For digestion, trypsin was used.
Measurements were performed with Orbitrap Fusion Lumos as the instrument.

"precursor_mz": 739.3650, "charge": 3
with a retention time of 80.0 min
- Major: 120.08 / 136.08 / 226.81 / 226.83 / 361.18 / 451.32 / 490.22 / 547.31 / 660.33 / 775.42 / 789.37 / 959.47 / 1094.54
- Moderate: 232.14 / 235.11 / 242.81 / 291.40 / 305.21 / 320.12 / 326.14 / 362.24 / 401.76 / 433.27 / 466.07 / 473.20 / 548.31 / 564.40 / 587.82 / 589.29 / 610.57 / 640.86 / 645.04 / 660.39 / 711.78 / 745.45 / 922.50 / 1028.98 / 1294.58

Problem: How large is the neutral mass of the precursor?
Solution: 2215.073 Da = 3 × (m/z − 1.00728).

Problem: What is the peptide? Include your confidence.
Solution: {"(+304.21)-GANLDFGDYGLQ(+0.98)AVEEGR": "almost certain"}

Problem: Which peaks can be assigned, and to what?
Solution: 775.42: b5+, 547.31: b3+, 789.37: y7+, 959.47: y9+, 136.08: Y immonium, 1094.54: b8+, 660.33: y6+, 120.08: F immonium, 490.22: y4+, 361.18: y3+, 589.29: y5+, 232.14: y2+, 922.50: b6+, 433.27: b2+, 660.39: b4+, 320.12: internal-DFG, 1294.58: y12+, 305.21: tag ion, 362.24: b1+, 473.20: y4-NH3+

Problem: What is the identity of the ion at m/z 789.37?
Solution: At m/z 789.37 the ion is y7+, which denotes the last 7 residues (QAVEEGR), charge 1+.

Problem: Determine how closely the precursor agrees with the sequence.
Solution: The computed m/z is 739.3645; the error is therefore +0.6 ppm.

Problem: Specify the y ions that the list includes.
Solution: y2, y3, y4, y5, y6, y7, y9 and y12.